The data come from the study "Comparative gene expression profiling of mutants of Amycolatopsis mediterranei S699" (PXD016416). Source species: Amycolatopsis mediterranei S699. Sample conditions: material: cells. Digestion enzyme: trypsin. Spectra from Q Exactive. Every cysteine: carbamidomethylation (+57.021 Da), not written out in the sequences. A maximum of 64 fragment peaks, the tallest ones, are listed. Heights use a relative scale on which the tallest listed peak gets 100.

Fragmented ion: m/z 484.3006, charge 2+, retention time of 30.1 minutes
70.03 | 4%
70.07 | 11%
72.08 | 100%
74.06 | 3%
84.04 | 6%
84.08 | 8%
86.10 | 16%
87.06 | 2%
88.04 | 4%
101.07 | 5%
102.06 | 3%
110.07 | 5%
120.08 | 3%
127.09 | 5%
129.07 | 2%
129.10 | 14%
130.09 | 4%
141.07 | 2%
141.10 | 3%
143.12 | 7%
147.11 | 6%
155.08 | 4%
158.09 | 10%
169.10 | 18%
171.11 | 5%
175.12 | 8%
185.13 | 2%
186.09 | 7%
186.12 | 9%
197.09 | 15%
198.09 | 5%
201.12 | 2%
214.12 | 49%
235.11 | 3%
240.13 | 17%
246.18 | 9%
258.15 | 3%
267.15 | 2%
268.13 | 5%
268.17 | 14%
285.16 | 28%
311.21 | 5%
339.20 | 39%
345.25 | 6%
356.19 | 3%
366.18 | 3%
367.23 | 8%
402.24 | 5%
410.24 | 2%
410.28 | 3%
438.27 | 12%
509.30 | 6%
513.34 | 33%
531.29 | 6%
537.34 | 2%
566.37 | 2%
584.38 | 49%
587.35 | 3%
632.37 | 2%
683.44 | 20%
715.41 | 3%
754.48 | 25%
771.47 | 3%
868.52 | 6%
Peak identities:
mz,ion
147.11,y1 +K
246.18,y2 +V
345.25,y3 +V
513.34,y5 +PA
584.38,y6 +A
683.44,y7 +V
754.48,y8 +A
868.52,y9 +N
214.12,b2 +VN
285.16,b3 +A
129.10,y1-H2O
130.09,y1-NH3
197.09,b2-NH3
267.15,b3-H2O
268.13,b3-NH3
186.12,a2
141.10,int. AP-CO
143.12,int. AV-CO
158.09,int. NA-CO
169.10,int. AP
171.11,int. AV
186.09,int. NA
240.13,int. APA
268.17,int. VAP
339.20,int. AVAP
356.19,int. NAVA
367.23,int. PAVV
70.07,Imm-P
72.08,Imm-V
84.08,Imm-K-NH3
87.06,Imm-N
Plausible peptides:
1) VNAVAPAVVK: confident
Mods: none
Chemical formula: C44H78N12O12
Explained intensity: 79%
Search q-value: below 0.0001
Source protein: 3-ketoacyl-(Acyl-carrier-protein) reductase (fabG, A0A9R0NVY8)
Order taken from the database: P6-A7